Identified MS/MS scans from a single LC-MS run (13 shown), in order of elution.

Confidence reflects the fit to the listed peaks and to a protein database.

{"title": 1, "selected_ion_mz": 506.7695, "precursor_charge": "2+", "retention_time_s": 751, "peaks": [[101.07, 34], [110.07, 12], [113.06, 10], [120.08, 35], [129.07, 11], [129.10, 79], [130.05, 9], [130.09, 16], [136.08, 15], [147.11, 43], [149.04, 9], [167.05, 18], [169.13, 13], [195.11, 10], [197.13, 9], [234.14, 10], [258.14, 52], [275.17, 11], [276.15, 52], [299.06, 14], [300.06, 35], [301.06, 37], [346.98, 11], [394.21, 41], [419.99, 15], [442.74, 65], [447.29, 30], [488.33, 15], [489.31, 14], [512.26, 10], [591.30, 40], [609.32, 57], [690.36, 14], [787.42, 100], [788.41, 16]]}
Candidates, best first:
  GAPPVTVDEK | 95%
Mass error: +0.8 ppm
Cleavages seen: 6 of 9
Explained peaks:
787.42,y7
129.10,y1-H2O
442.74,y8++
609.32,PPVTVD internal
258.14,y2-H2O
276.15,y2
147.11,y1
394.21,y7++
591.30,y5
101.07,a2
130.09,y1-NH3
690.36,y6
169.13,PV-CO internal
129.07,b2
195.11,PP internal
197.13,PV internal

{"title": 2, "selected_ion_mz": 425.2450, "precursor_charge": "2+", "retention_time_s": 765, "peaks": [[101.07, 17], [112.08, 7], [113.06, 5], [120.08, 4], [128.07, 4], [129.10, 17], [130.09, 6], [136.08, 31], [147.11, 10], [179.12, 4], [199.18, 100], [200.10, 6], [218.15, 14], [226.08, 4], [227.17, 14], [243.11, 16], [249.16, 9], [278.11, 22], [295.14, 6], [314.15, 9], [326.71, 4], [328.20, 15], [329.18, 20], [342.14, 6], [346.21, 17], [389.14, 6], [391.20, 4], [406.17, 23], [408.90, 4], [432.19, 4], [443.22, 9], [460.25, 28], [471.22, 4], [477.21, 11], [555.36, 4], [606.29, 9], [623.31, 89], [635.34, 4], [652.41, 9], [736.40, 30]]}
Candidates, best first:
  LLYNQAK | 98%
Mass error: -0.2 ppm
Cleavages seen: 6 of 6
Explained peaks:
199.18,a2
623.31,y5
136.08,imm Y
736.40,y6
460.25,y4
406.17,YNQ internal
278.11,YN internal
329.18,y3-NH3
129.10,y1-H2O
101.07,imm Q
346.21,y3
243.11,NQ internal
328.20,y3-H2O
218.15,y2
227.17,b2
477.21,YNQA internal
147.11,y1
606.29,y5-NH3
443.22,y4-NH3
314.15,NQA internal
130.09,y1-NH3
200.10,QA internal
391.20,LYN internal

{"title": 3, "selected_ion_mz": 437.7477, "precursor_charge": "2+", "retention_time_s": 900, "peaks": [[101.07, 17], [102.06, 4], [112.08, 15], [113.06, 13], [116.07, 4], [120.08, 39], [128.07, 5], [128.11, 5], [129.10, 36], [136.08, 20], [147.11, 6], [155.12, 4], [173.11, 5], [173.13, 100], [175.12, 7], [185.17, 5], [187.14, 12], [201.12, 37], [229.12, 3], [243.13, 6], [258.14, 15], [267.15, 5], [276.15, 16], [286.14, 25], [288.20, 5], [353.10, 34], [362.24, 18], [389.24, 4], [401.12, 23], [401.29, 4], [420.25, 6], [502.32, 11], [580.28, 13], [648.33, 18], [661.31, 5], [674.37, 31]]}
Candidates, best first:
  TVGDIIEK | 90%
Mass error: +0.1 ppm
Cleavages seen: 6 of 7
Explained peaks:
173.13,a2
201.12,b2
129.10,y1-H2O
674.37,y6
286.14,GDI internal
276.15,y2
258.14,b3
502.32,y4
147.11,y1
389.24,y3
102.06,imm E

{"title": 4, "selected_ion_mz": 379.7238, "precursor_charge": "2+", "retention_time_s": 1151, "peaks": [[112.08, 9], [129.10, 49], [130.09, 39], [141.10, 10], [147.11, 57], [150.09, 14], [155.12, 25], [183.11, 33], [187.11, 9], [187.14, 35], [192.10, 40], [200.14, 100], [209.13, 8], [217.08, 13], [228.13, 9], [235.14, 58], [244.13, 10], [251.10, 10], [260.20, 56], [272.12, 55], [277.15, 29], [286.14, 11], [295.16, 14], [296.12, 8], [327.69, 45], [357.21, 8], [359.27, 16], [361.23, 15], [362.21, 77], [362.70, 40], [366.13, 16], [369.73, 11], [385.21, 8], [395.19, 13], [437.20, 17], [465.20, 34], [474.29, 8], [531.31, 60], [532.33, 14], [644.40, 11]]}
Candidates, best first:
  NLGDVLK | 95%
Mass error: -0.5 ppm
Cleavages seen: 6 of 6
Explained peaks:
200.14,a2
531.31,y5
147.11,y1
260.20,y2
272.12,GDV internal
129.10,y1-H2O
130.09,y1-NH3
359.27,y3
286.14,LGD internal
644.40,y6
228.13,b2
474.29,y4
385.21,LGDV internal

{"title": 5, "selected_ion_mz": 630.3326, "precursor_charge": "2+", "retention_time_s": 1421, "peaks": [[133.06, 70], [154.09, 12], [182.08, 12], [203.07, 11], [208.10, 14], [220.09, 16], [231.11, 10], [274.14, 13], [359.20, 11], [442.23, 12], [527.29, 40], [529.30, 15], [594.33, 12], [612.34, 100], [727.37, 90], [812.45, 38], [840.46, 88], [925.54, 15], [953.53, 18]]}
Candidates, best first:
  QRLEEAIISSN | 95%
Mass error: -0.9 ppm
Cleavages seen: 6 of 10
Explained peaks:
727.37,b6
840.46,b7
133.06,y1
527.29,b4
812.45,a7
953.53,b8
220.09,y2
925.54,a8
203.07,y2-NH3

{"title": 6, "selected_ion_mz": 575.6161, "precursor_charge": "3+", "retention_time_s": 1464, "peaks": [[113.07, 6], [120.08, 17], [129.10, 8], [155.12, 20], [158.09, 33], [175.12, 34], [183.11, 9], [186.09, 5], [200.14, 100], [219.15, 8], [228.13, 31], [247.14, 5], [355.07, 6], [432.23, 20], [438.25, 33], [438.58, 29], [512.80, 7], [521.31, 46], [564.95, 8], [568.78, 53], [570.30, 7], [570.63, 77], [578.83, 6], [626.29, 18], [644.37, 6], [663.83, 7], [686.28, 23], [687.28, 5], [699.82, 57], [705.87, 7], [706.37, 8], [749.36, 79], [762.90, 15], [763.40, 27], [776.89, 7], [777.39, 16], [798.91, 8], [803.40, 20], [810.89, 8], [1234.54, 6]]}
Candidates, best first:
  NIVFDSGEYRNGPTR | 90%
Mass error: -0.8 ppm
Cleavages seen: 6 of 14
Explained peaks:
200.14,a2
749.36,y13++
699.82,y12++
568.78,y10++
175.12,y1
158.09,y1-NH3
228.13,b2
432.23,y7++
626.29,y11++
120.08,imm F
219.15,VF-CO internal
1234.54,y11-NH3
247.14,VF internal

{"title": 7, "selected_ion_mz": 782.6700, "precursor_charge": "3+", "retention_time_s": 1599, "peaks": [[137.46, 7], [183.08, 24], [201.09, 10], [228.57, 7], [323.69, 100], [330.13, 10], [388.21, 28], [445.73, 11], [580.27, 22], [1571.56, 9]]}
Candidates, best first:
  [Acetyl]-SAEYDNENGRYDDEPRFAR | 90%
Mass error: -2.7 ppm
Cleavages seen: 5 of 18
Explained peaks:
323.69,y5++
388.21,y6++
183.08,b2-H2O
445.73,y7++
201.09,b2
330.13,b3

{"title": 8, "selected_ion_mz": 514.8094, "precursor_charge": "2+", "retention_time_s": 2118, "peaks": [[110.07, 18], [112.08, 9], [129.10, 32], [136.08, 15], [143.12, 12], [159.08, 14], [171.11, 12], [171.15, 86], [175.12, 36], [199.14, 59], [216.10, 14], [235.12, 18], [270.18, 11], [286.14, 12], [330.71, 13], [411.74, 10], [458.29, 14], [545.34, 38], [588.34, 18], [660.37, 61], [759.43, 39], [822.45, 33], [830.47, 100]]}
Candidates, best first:
  VVAVDVASLR | 99%
Mass error: +1.6 ppm
Cleavages seen: 5 of 9
Explained peaks:
830.47,y8
171.15,a2
660.37,y6
199.14,b2
759.43,y7
545.34,y5
175.12,y1
159.08,AS internal
171.11,VA internal
286.14,AVD internal
143.12,VA-CO internal
270.18,b3

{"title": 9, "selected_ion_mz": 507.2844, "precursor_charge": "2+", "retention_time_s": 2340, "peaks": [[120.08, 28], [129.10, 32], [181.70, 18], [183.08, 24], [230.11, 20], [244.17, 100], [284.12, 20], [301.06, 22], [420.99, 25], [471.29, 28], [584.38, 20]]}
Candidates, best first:
  [Acetyl]-SATQLLNPK | 90%
Mass error: -1.0 ppm
Cleavages seen: 3 of 8
Explained peaks:
244.17,y2
129.10,y1-H2O
471.29,y4
183.08,b2-H2O
584.38,y5
284.12,b3-H2O
230.11,TQ internal

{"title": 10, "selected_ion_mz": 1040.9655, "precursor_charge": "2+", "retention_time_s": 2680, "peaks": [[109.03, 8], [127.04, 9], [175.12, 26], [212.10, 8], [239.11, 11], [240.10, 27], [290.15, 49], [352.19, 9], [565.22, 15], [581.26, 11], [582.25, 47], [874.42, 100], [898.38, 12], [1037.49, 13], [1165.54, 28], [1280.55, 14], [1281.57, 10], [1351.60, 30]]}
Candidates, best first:
  QQLNDMADQYPTGTLDDR | 90%
Mass error: -0.1 ppm
Cleavages seen: 7 of 17
Explained peaks:
874.42,y8
290.15,y2
582.25,b5-NH3
1351.60,y12
1165.54,y10
240.10,b2-NH3
175.12,y1
1280.55,y11
1037.49,y9
898.38,b8-H2O
581.26,b5-H2O
239.11,b2-H2O
352.19,b3-H2O

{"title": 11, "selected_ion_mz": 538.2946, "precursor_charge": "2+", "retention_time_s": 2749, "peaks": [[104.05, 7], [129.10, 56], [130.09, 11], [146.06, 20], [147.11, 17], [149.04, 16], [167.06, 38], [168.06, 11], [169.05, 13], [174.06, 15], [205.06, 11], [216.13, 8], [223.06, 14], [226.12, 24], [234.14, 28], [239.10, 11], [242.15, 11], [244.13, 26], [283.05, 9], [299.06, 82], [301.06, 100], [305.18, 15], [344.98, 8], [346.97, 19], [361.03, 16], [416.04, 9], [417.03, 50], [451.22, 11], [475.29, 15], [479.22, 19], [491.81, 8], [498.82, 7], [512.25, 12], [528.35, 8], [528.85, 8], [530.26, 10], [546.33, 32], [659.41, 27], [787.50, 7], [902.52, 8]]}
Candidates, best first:
  [Acetyl]-MDKLAGLASK | 99%
Mass error: +0.3 ppm
Cleavages seen: 8 of 9
Explained peaks:
129.10,y1-H2O
546.33,y6
234.14,y2
659.41,y7
146.06,a1
147.11,y1
305.18,y3
475.29,y5
174.06,b1
512.25,b4-H2O
242.15,LAG internal
130.09,y1-NH3
530.26,b4
902.52,y9
216.13,y2-H2O
104.05,imm M
787.50,y8

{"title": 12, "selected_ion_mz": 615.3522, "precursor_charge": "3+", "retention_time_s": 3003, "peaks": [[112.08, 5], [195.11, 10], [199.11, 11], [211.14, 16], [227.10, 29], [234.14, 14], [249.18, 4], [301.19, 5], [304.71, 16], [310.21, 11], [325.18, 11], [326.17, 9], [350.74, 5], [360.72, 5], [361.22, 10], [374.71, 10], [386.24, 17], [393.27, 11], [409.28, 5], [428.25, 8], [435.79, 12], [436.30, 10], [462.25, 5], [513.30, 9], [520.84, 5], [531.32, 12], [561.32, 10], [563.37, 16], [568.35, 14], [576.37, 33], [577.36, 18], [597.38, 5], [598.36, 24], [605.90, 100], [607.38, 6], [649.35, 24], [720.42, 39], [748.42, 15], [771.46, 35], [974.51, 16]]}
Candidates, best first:
  GHRIANVPEVPLVVESK | 90%
Mass error: +1.7 ppm
Cleavages seen: 7 of 16
Explained peaks:
720.42,a7
771.46,y7
649.35,b6
598.36,y11++
386.24,y7++
974.51,b9
748.42,b7
234.14,y2
325.18,b6++
310.21,VPL internal
561.32,y5
374.71,b7++
326.17,VPE internal
462.25,y4
409.28,VPLV internal

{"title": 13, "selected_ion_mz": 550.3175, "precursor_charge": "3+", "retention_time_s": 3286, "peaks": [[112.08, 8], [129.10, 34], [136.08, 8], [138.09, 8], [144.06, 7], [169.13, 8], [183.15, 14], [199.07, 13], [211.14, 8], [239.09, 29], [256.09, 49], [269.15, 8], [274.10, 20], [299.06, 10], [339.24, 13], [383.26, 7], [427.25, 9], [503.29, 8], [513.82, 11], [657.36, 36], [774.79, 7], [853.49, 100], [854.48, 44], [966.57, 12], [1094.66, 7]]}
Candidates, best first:
  DTGAPIKIPVGPGTLGR | 90%
Mass error: -0.1 ppm
Cleavages seen: 6 of 16
Explained peaks:
853.49,y9
256.09,b3-H2O
657.36,y7
274.10,b3
183.15,PI-CO internal
199.07,b2-H2O
339.24,PIK internal
966.57,y10
427.25,y9++
211.14,PI internal
503.29,y5
1094.66,y11

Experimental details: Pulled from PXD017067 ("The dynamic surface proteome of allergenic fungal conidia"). The study profiles surface-exposed and secreted proteins of allergenic fungal conidia by trypsin shaving, comparing the Aspergillus fumigatus surface proteome across growth temperatures and germination stages, and extends the comparison to Alternaria alternata, Penicillium rubens and Cladosporium herbarum. Protease: trypsin. Mass spectrometer used: Q Exactive.